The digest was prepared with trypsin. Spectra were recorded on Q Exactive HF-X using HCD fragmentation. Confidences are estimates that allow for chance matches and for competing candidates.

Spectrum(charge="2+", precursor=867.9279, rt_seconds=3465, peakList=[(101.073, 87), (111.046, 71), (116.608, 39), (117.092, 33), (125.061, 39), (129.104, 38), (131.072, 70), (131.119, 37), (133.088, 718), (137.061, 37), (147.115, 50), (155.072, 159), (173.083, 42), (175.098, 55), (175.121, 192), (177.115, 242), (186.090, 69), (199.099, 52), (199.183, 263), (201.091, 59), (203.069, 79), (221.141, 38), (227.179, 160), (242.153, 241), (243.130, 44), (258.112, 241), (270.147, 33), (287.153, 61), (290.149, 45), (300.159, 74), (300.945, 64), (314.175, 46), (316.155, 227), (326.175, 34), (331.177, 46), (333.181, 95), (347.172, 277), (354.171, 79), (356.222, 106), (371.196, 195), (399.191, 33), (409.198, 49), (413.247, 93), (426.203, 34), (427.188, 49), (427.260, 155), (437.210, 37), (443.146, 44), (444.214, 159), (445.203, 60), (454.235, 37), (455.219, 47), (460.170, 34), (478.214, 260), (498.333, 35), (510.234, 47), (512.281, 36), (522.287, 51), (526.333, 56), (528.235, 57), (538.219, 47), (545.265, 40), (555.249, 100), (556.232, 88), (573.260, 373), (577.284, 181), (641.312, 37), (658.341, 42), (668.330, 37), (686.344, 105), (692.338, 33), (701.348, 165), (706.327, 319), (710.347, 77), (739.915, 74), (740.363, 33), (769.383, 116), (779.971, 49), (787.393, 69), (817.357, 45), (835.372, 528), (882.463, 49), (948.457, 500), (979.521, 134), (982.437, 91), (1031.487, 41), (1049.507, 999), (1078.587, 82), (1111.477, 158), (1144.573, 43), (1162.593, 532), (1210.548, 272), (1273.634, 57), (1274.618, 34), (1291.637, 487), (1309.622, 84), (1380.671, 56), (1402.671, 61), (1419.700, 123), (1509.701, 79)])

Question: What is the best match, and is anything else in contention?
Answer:
  SDIQELTLEEVMGDR [99%]

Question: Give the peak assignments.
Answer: 101.073 Imm-Q | 175.121 y1 | 203.069 b2 | 242.153 int. IQ | 258.112 int. QE | 290.149 y2 | 316.155 b3 | 347.172 y3 | 371.196 int. IQE | 426.203 b4-H2O | 427.188 b4-NH3 | 444.214 b4 | 478.214 y4 | 545.265 a5 | 555.249 b5-H2O | 556.232 b5-NH3 | 573.260 b5 | 577.284 y5 | 668.330 b6-H2O | 686.344 b6 | 701.348 y12-H2O 2+ | 706.327 y6 | 710.347 y12 2+ | 769.383 b7-H2O | 787.393 b7 | 817.357 y7-H2O | 835.372 y7 | 882.463 b8-H2O | 948.457 y8 | 1031.487 y9-H2O | 1049.507 y9 | 1144.573 y10-H2O | 1162.593 y10 | 1273.634 y11-H2O | 1274.618 y11-NH3 | 1291.637 y11 | 1402.671 y12-NH3 | 1419.700 y12

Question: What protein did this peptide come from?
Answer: DNA topoisomerase 4 subunit A (parC, A0AAW8RC34, Carnobacterium divergens), residues 5 to 19; number of other genes with the same peptide: 1.